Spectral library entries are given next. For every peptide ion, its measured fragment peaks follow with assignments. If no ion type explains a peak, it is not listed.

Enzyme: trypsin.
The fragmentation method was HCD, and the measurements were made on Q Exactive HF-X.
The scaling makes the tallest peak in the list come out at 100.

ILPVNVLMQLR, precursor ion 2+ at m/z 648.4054
101.073 1 immonium Q
169.136 70 internal PV-CO
175.121 8 y1
183.153 1 internal LP-CO
186.126 3 internal VN-CO
197.131 42 internal PV
199.183 50 a2
211.147 1 internal LP
214.122 5 internal VN
227.178 21 b2
288.208 5 y2
310.217 1 internal LPV
311.175 34 internal PVN
324.234 3 b3
327.209 3 internal NVL
399.243 1 y3-NH3
410.245 21 internal PVNV
416.266 9 y3
424.260 1 internal LPVN
520.321 1 b5-NH3
523.330 9 internal PVNVL
526.806 7 y9-NH3 2+
535.320 73 y9 2+
547.309 32 y4
591.866 6 y10 2+
636.421 1 b6
654.376 2 internal PVNVLM
660.394 55 y5
759.464 23 y6
856.478 2 y7-NH3
873.508 100 y7
955.545 1 y8-NH3
972.577 22 y8
1052.598 1 y9-NH3
1069.631 82 y9
Chance of being right: 99%

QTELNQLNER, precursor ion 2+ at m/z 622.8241
101.073 9 a1
102.057 14 immonium E
175.121 17 y1
202.121 7 a2
212.106 17 b2-H2O
213.090 15 b2-NH3
228.138 5 internal LN
230.117 14 b2
304.166 9 y2
341.150 12 b3-H2O
342.133 16 b3-NH3
359.160 6 b3
401.185 4 y3-NH3
418.210 29 y3
454.237 5 b4-H2O
455.220 7 b4-NH3
531.295 31 y4
613.818 100 prec-H2O 2+
642.329 7 y5-NH3
659.355 28 y5
697.327 5 b6-NH3
756.373 14 y6-NH3
773.399 58 y6
869.457 4 y7-NH3
886.485 31 y7
998.505 4 y8-NH3
1015.531 36 y8
1116.578 9 y9
Chance of being right: 99%

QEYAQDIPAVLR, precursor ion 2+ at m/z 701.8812
101.073 16 a1
136.078 76 immonium Y
175.122 26 y1
207.116 14 internal YA-CO
230.116 27 a2
235.111 9 internal YA
240.101 27 b2-H2O
241.083 12 b2-NH3
258.112 38 b2
288.207 25 y2
315.134 11 internal AQD
403.165 12 b3-H2O
404.151 39 b3-NH3
421.176 16 b3
475.188 17 b4-NH3
555.371 100 y5
668.454 45 y6
692.874 48 prec-H2O 2+
693.375 55 prec-H2O 2+ M+1
717.289 10 b6-H2O
718.283 10 b6-NH3
783.482 49 y7
894.511 10 y8-NH3
911.542 35 y8
982.582 36 y9
1145.648 34 y10
Chance of being right: 99%

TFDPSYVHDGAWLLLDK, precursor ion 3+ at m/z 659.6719
110.073 3 immonium H
120.082 17 immonium F
129.104 4 y1-H2O
130.088 4 y1-NH3
136.077 2 immonium Y
147.115 7 y1
159.094 2 immonium W
185.095 5 internal PS
221.131 100 a2
235.111 2 internal FD-CO
249.126 18 b2
262.143 11 y2
263.106 6 internal FD
282.112 4 internal DPS-H2O
300.122 3 internal DPS
330.147 4 internal PSY-H2O
346.145 2 b3-H2O
348.160 8 internal PSY
364.154 11 b3
375.228 9 y3
447.231 3 internal PSYV
463.187 2 internal DPSY
488.313 6 y4
538.621 3 y14 3+
538.958 3 y14 3+ M+1
584.315 7 y10 2+
601.397 3 y5
633.850 2 y11 2+
699.320 3 internal PSYVHD
715.383 3 y12 2+
758.904 5 y13 2+
759.405 5 y13 2+ M+1
787.485 3 y6
798.430 2 y14-H2O 2+
807.430 30 y14 2+
856.437 2 y15-NH3 2+
858.507 3 y7
864.944 11 y15 2+
915.544 5 y8
938.472 2 y16 2+
1030.572 7 y9
1167.630 12 y10
1266.692 4 y11
Chance of being right: 99%